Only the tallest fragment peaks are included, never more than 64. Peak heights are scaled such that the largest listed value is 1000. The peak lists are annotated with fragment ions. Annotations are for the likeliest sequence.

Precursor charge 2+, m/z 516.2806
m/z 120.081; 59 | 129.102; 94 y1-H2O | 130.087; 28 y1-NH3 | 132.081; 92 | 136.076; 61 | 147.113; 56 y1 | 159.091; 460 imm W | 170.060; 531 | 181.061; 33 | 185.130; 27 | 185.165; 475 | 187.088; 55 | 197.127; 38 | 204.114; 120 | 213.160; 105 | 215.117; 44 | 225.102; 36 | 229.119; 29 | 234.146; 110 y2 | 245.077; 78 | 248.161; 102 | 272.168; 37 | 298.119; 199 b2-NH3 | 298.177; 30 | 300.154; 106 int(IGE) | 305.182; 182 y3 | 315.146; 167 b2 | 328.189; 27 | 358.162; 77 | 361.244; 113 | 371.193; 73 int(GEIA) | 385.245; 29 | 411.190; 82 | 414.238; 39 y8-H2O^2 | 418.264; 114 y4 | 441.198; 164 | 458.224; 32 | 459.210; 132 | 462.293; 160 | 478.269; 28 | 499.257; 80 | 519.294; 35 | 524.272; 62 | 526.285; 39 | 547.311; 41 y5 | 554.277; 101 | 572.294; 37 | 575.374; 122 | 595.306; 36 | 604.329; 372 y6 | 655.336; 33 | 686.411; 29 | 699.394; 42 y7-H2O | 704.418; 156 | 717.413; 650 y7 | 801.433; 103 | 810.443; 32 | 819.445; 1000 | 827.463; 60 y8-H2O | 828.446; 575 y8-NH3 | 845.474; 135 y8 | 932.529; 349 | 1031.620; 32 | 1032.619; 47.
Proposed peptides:
#1 WQIGEIASK (near certain)
Molecular formula: C47H74N12O14
Calculated mass: 1030.5447 Da
Mass error: +1.8 ppm
Matched intensity: 41%
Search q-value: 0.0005
Protein: Protein SCAI (Scai, A0A8I6GB80)
Protein positions: 122-130
Observed mass: 1030.547 Da
Order not shown by the fragments: none
Probably co-isolated: VLDELTLTK (2+, m/z 516.30): b2 213.160, y2 248.161, b3 328.189, y3 361.244, y4 462.293, y5 575.374, y6 704.418, y7 819.445, y8 932.529

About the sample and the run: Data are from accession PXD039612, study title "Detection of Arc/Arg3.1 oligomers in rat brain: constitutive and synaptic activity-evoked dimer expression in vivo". The sample originates from Rattus norvegicus. Protein cleavage by trypsin. MS2 spectra: HCD, acquired on Orbitrap Exploris 480.